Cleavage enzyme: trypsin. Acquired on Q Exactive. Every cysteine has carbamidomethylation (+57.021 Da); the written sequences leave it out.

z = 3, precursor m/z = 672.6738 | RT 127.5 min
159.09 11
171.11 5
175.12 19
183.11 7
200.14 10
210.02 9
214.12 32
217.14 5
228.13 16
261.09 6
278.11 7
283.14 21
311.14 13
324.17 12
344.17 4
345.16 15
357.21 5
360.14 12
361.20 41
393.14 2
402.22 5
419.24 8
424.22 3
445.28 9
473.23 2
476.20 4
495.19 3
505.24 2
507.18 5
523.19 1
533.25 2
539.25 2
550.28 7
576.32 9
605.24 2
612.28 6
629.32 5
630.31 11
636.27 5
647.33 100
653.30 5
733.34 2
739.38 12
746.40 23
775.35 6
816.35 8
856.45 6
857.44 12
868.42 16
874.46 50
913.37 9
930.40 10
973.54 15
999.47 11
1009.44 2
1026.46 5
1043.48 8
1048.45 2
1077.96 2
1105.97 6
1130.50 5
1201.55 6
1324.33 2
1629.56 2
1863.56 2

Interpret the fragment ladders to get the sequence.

The precursor is at m/z 672.6738, its charge is 3+, and its neutral mass is 2015.000 Da.

y series, read from the C-terminus, beginning at water plus a proton (19.018):
y1 175.12: +156.10 = R
y3 419.24: +244.12 = possibly F + P, or L/I + M (order not shown)
y4 550.28: +131.04 = M
y5 647.33: +97.05 = P
y6 746.40: +99.07 = V
y7 874.46: +128.06 = Q
y8 973.54: +99.08 = V
From the final y ion to the whole peptide (MH+): 1042.47 = residues not identified by this step

b-ion series, N-terminus onward, starting at 1.007 (a proton):
b2 311.14: +310.13 = possibly F + Y (order not shown)
b3 424.22: +113.08 = L/I
b4 539.25: +115.03 = D
b5 653.30: +114.05 = N
b6 816.35: +163.05 = Y
b7 930.40: +114.05 = N
b8 1043.48: +113.08 = L/I

From these steps alone: <310.13>LDNYNLVQVPM<244.12>R. Leu and Ile weigh the same, so both are written L.

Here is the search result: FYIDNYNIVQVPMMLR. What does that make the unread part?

310.13 = FY (calculated 310.132)
244.12 = ML (calculated 244.125)
Calculated mass 2015.001 Da; observed 2015.000 Da.

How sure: almost certain
Fragment ions: y1 175.12 | y3 419.24 | y4 550.28 | y5 647.33 | y5^2 324.17 | y6 746.40 | y7 874.46 | y8 973.54 | y12^2 739.38 | b2 311.14 | b3 424.22 | b4 539.25 | b5 653.30 | b6 816.35 | b7 930.40 | b8 1043.48 | y3-17 402.22 | y4-17 533.25 | y5-17 630.31 | y7-17 857.44 | b5-17 636.27 | b7-17 913.37 | b8-17 1026.46 | a2 283.14 | internal NI-28 200.14 | internal NI 228.13 | internal NY 278.11 | internal PMM 360.14 | internal DNY 393.14 | internal PMML 473.23 | internal NYNI 505.24 | internal DNYN 507.18